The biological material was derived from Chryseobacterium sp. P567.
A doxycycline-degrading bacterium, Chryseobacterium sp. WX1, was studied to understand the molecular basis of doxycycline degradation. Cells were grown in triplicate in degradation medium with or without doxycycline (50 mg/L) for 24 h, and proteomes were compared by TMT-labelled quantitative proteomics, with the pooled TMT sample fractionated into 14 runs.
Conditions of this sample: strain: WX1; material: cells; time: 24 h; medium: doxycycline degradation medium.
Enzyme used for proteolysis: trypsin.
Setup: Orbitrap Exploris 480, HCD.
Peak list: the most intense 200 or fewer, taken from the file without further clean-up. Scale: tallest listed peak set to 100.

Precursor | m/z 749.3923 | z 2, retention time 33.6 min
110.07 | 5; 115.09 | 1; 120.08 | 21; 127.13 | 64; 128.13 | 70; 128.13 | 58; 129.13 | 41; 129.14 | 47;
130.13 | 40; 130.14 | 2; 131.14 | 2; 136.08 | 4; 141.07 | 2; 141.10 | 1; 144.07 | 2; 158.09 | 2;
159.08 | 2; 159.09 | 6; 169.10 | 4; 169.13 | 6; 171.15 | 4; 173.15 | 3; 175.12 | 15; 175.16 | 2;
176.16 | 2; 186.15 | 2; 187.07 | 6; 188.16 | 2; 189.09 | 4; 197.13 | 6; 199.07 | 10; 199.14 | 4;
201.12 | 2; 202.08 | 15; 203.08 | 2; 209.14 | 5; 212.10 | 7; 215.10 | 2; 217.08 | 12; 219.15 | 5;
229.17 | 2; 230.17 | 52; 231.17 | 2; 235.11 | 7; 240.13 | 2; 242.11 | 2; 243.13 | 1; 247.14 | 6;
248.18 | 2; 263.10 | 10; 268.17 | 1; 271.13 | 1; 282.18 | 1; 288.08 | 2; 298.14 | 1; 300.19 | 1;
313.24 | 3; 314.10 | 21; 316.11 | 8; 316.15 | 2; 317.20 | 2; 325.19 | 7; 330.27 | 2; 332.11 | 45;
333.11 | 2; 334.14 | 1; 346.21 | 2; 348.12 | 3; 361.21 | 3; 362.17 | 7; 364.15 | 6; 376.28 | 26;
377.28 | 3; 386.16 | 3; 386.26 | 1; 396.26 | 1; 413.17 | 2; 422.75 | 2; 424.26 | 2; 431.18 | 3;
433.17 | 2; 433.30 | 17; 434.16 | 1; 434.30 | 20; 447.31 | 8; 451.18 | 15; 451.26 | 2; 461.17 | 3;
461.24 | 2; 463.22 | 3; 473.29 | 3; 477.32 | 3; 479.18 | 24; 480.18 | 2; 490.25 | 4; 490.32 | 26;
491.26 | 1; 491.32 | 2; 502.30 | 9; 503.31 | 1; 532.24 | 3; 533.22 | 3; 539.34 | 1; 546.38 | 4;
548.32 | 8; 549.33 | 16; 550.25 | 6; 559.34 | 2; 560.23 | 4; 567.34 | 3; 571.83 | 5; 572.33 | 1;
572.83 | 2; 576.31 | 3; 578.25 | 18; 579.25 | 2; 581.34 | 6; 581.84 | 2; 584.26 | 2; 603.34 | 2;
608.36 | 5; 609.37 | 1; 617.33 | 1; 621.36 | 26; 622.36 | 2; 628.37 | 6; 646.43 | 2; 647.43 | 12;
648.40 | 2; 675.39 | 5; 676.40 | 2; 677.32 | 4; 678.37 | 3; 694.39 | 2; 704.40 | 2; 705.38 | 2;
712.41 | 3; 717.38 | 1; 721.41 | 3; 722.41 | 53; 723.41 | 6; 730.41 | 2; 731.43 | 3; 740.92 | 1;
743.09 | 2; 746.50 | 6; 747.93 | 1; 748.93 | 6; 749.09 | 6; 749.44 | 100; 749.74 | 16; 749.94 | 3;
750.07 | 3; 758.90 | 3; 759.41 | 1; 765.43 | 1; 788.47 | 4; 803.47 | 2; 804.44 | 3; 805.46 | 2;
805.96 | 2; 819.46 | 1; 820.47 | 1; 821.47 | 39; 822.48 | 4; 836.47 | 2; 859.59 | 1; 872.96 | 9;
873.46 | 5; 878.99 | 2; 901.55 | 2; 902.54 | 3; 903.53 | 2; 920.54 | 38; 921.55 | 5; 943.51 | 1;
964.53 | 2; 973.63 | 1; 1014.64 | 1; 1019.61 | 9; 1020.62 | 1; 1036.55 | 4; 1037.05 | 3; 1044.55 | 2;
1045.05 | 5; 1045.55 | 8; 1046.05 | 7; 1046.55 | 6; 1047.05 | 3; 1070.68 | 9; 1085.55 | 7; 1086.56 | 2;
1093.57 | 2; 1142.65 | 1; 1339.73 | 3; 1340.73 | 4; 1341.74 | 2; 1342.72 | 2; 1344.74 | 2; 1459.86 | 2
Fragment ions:
128.13 reporter
127.13 reporter
128.13 reporter
722.41 y4+
230.17 whole tag
129.14 reporter
332.11 b3+
129.13 reporter
130.13 reporter
821.47 y5+
920.54 y6+
376.28 y1+
490.32 y2+
621.36 y3+
479.18 b4+
314.10 b3-H2O+
120.08 immonium F
578.25 b5+
451.18 a4+
217.08 b2+
199.07 b2-H2O+
263.10 internal-DF
1019.61 y7+
362.17 internal-DFV
235.11 internal-DF-CO
247.14 internal-FV
550.25 a5+
364.15 internal-TDF
723.41 y4+ M+1
921.55 y6+ M+1
219.15 internal-FV-CO
822.48 y5+ M+1
199.14 internal-VV
560.23 b5-H2O+
189.09 a2+
677.32 b6+
171.15 internal-VV-CO
473.29 y2-NH3+
461.17 b4-H2O+
463.22 internal-TDFV
902.54 y6-H2O+
377.28 y1+ M+1
131.14 reporter
231.17 whole tag M+1
333.11 b3+ M+1
704.40 y4-H2O+
622.36 y3+ M+1
130.14 reporter
461.24 internal-DFVV
480.18 b4+ M+1
803.47 y5-H2O+
579.25 b5+ M+1
346.21 internal-FVV
705.38 y4-NH3+
491.32 y2+ M+1
201.12 internal-VT
1020.62 y7+ M+1
300.19 internal-VVT
282.18 internal-VVT-H2O
Leading candidate: DTDFVVVTMNK[TMT6plex]
Posterior probability: 0.99
Alternatives: none found
Formula: C63[13C]4H109N14[15N]O21S
Precursor error: -3.2 ppm
Intensity explained: 59%
Backbone bonds with an ion: 9 of 10
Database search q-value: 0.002
Measured neutral mass: 1496.770 Da
Residues the ladder does not order: D1-T2